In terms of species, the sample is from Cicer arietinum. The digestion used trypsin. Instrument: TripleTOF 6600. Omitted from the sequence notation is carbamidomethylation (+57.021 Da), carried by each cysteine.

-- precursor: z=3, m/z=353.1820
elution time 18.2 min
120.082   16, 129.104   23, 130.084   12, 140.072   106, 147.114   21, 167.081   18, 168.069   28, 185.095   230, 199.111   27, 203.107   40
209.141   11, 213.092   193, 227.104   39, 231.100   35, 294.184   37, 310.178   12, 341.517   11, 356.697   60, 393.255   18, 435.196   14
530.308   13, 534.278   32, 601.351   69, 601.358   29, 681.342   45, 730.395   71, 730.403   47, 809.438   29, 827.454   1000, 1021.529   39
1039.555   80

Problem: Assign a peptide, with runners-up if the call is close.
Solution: ETPEAHVFK
Estimated confidence: almost certain

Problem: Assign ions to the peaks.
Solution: 120.082 immonium F; 129.104 y1-H2O; 147.114 y1; 199.111 int. TP; 203.107 a2; 213.092 b2-H2O; 227.104 int. PE; 231.100 b2; 294.184 y2; 356.697 y6-H2O++; 393.255 y3; 530.308 y4; 601.351 y5; 681.342 int. PEAHVF; 730.395 y6; 809.438 y7-H2O; 827.454 y7

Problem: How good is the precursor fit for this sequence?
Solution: The theoretical m/z is 353.1819, which gives an error of +0.2 ppm.

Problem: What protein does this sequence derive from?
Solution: 18.2 kDa class I heat shock protein (LOC101505773, A0A1S2Z7Q6), residues 59 to 67; number of other genes with the same peptide: 7.

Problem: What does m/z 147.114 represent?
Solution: Ion: y1. m/z: 147.114. Corresponds to the last residue (K), charge 1+.